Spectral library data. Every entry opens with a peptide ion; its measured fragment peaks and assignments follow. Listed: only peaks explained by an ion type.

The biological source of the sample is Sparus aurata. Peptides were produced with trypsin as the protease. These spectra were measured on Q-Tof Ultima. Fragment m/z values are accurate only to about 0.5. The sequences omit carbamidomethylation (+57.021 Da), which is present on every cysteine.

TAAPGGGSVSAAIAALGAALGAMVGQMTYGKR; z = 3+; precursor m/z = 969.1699
244.15 / 0.09 "b3+"
360.26 / 0.08 "y3+"
427.26 / 0.07 "a6+"
437.25 / 0.19 "b6-H2O+"
455.26 / 0.13 "b6+"
523.34 / 0.10 "y4+"
624.40 / 0.13 "y5+"
639.42 / 0.07 "b16-H2O++"
684.39 / 0.22 "y21+++"
755.44 / 0.23 "y6+"
767.46 / 0.06 "b10-H2O+"
868.50 / 0.36 "b22++"
883.51 / 0.12 "y7+"
923.51 / 0.07 "y8-NH3+"
927.52 / 0.07 "b12+"
940.54 / 0.75 "y8+"
1021.62 / 0.05 "y9-H2O+"
1039.60 / 0.48 "y9+"
1170.66 / 0.38 "y10+"
1241.71 / 0.22 "y11+"
1281.68 / 0.06 "y12-NH3+"
1298.73 / 1.00 "y12+"
1411.82 / 0.39 "y13+"
1482.88 / 0.21 "y14+"
1553.90 / 0.10 "y15+"
1610.95 / 0.33 "y16+"
1724.05 / 0.15 "y17+"
1795.10 / 0.05 "y18+"
1866.11 / 0.16 "y19+"
2208.29 / 0.12 "y23+"
2508.56 / 0.06 "y27+"
2662.58 / 0.24 "y29+"
Reliability: high, 99%

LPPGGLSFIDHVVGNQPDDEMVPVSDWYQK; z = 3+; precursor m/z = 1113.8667
183.15 / 0.10 "a2+"
211.15 / 0.10 "b2+"
258.15 / 0.05 "y2-NH3+"
275.18 / 0.05 "y2+"
422.25 / 0.06 "b5+"
438.24 / 0.13 "y3+"
439.16 / 0.04 "y3+ M+1"
512.25 / 0.03 "y8++"
624.33 / 0.22 "y4+"
739.36 / 0.07 "y5+"
769.43 / 0.06 "b8+"
826.39 / 0.18 "y6+"
1022.51 / 1.00 "y8+"
1023.52 / 0.08 "y8+ M+1"
1121.59 / 0.12 "y9+"
1122.60 / 0.10 "y9+ M+1"
1134.61 / 0.05 "b11+"
1233.67 / 0.06 "b12+"
1252.63 / 0.06 "y10+"
1332.76 / 0.04 "b13+"
1381.67 / 0.05 "y11+"
1496.72 / 0.04 "y12+"
1503.82 / 0.04 "b15+"
1631.89 / 0.07 "b16+"
1708.83 / 0.13 "y14+"
2088.04 / 0.04 "b20+"
3112.53 / 0.04 "y28-NH3+"
3129.57 / 0.13 "y28+"
Reliability: high, 99%

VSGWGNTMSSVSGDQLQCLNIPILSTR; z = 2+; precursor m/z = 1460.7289
175.14 / 0.04 "y1+"
216.12 / 0.04 "a3+"
244.13 / 0.06 "b3+"
259.16 / 0.03 "y2-NH3+"
276.19 / 0.05 "y2+"
346.20 / 0.03 "y3-NH3+"
363.23 / 0.15 "y3+"
402.24 / 0.05 "a4+"
476.32 / 0.16 "y4+"
487.27 / 0.03 "b5+"
584.31 / 0.04 "b6-NH3+"
589.42 / 0.05 "y5+"
668.46 / 0.05 "y6-H2O+"
669.44 / 0.10 "y6-NH3+"
685.36 / 0.05 "b7-NH3+"
686.47 / 1.00 "y6+"
799.57 / 0.15 "y7+"
815.42 / 0.03 "b8-H2O+"
896.59 / 0.04 "y8-NH3+"
902.47 / 0.03 "b9-H2O+"
913.62 / 0.14 "y8+"
1026.72 / 0.09 "y9+"
1186.77 / 0.13 "y10+"
1297.81 / 0.04 "y11-NH3+"
1314.83 / 0.09 "y11+"
1427.93 / 0.06 "y12+"
1538.98 / 0.05 "y13-NH3+"
1556.01 / 0.12 "y13+"
1728.09 / 0.06 "y15+"
1815.14 / 0.13 "y16+"
1914.23 / 0.03 "y17+"
Reliability: high, 99%

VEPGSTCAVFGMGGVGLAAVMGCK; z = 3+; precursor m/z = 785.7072
201.14 / 0.15 "a2+"
229.14 / 0.20 "b2+"
289.15 / 0.07 "y2-H2O+"
307.17 / 0.37 "y2+"
333.15 / 0.09 "y6++"
364.19 / 0.72 "y3+"
495.25 / 1.00 "y4+"
594.32 / 0.51 "y5+"
665.37 / 0.62 "y6+"
736.41 / 0.79 "y7+"
802.41 / 0.28 "b8+"
849.49 / 0.23 "y8+"
901.48 / 0.18 "b9+"
906.53 / 0.95 "y9+"
1005.60 / 0.09 "y10+"
1048.56 / 0.08 "b10+"
1062.64 / 0.11 "y11+"
1105.58 / 0.11 "b11+"
1119.66 / 0.22 "y12+"
1307.73 / 0.08 "y14+"
1350.70 / 0.07 "b14+"
Reliability: high, 99%